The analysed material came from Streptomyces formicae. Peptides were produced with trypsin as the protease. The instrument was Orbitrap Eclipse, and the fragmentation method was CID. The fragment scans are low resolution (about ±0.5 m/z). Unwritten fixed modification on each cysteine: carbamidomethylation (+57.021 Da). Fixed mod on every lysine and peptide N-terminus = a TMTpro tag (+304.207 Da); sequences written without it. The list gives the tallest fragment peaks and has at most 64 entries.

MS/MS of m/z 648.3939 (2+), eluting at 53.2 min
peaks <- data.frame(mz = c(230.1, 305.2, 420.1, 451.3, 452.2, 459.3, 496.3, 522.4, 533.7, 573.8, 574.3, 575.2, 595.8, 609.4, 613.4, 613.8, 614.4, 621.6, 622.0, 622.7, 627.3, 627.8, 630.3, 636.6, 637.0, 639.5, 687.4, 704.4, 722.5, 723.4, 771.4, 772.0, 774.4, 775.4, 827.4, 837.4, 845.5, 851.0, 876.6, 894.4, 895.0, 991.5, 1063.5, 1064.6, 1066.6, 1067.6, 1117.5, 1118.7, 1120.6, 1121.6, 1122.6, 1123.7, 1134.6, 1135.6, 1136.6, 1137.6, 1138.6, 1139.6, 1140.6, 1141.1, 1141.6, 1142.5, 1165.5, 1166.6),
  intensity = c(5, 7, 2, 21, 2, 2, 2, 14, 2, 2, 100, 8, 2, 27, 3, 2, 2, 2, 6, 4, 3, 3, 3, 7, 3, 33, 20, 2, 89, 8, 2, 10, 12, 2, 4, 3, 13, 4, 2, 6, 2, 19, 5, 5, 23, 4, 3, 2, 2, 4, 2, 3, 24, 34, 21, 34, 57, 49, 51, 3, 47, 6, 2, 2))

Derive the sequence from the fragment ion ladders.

The precursor m/z of 648.3939 at charge 2+ translates to a neutral mass of 1294.773 Da.

We read the y series from the C-terminus, starting from water plus a proton (19.018):
y1 451.3: +432.3 = K(+304.21)
y2 522.4: +71.1 = A
y3 609.4: +87.0 = S
y4 722.5: +113.1 = L/I
y5 837.4: +114.9 = D
y6 894.4: +57.0 = G
From: last y ion; to: whole peptide (MH+); difference: 401.4 = P with the terminal +304.21

With a proton (1.007) as the starting point, the b ladder from the N-terminus reads:
b2 459.3: +458.3 = tentatively G + P, after taking off the terminal +304.21, order unknown
b3 574.3: +115.0 = D
b4 687.4: +113.1 = L/I
b5 774.4: +87.0 = S
b6 845.5: +71.1 = A
Delta mass, final b ion to full peptide (MH+ minus water): 432.3 = K(+304.21)

The peptide that matches is PGDLSAK, with a calculated mass of 1294.774 Da. The steps do not tell L from I, so the letters chosen there are not shown by the ladders.

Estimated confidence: very high
Fragment ions:
mz,ion
451.3,y1
452.2,y1 iso1
459.3,b2
522.4,y2
574.3,b3
575.2,b3 iso1
609.4,y3
639.5,precursor-H2O^2
687.4,b4
704.4,y4-H2O
722.5,y4
723.4,y4 iso1
774.4,b5
775.4,b5 iso1
827.4,b6-H2O
837.4,y5
845.5,b6
894.4,y6